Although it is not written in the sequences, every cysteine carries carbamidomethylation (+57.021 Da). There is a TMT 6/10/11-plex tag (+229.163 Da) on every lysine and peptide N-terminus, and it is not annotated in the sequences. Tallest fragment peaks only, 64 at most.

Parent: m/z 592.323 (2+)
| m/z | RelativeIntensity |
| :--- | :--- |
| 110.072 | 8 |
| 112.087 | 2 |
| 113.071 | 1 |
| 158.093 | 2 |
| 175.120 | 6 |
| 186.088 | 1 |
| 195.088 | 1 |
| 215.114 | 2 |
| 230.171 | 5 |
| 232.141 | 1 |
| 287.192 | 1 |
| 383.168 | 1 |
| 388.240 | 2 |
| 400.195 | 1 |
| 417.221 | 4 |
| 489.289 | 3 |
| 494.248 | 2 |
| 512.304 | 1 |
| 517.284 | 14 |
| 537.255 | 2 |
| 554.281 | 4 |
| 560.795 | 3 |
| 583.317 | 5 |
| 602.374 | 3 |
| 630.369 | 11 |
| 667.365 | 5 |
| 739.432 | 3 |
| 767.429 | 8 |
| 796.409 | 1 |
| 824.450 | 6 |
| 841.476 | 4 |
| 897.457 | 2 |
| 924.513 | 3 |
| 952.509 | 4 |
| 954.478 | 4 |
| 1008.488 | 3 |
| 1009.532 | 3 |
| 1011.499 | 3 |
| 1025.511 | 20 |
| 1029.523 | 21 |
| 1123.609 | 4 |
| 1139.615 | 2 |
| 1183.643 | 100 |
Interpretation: GTEIHGQGR
Reliability: 99%
Modified residues: only the fixed ones; Monoisotopic mass: 1182.6308 Da; Explained intensity: 74%; Cleavages seen: 8 of 8; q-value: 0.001; Neutral mass: 1182.631 Da
Annotated peaks: [(175.120, "y1"), (232.141, "y2"), (417.221, "y4"), (554.281, "y5"), (667.365, "y6"), (796.409, "y7"), (897.457, "y8"), (287.192, "b1"), (388.240, "b2"), (517.284, "b3"), (630.369, "b4"), (767.429, "b5"), (824.450, "b6"), (952.509, "b7"), (1009.532, "b8"), (158.093, "y1-17"), (215.114, "y2-17"), (400.195, "y4-17"), (537.255, "y5-17"), (489.289, "a3"), (602.374, "a4"), (739.432, "a5"), (924.513, "a7"), (583.317, "parent-18^2"), (1183.643, "parent"), (110.072, "imm H"), (112.087, "imm R-17"), (230.171, "tag ion")]

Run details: Species sampled: Homo sapiens. Biopsies lysed in 8 M urea, homogenized, reduced/alkylated, trypsin digested, TMT-11plex labelled and pooled; offline reverse-phase fractionation (discovery cohort); TiO2 phosphopeptide enrichment; Easy nLC 1200 nanoflow LC on Q Exactive HF-X, HCD; MaxQuant search. Conditions of this sample: material: esophageal biopsy; multiplexed: Barrett's esophagus, paired adjacent normal and non-Barrett's control biopsies. Protein digestion was performed with trypsin. The spectra were recorded on Q Exactive HF-X. Fragment m/z values are singly charged equivalents where a charge could be assigned, and as recorded otherwise.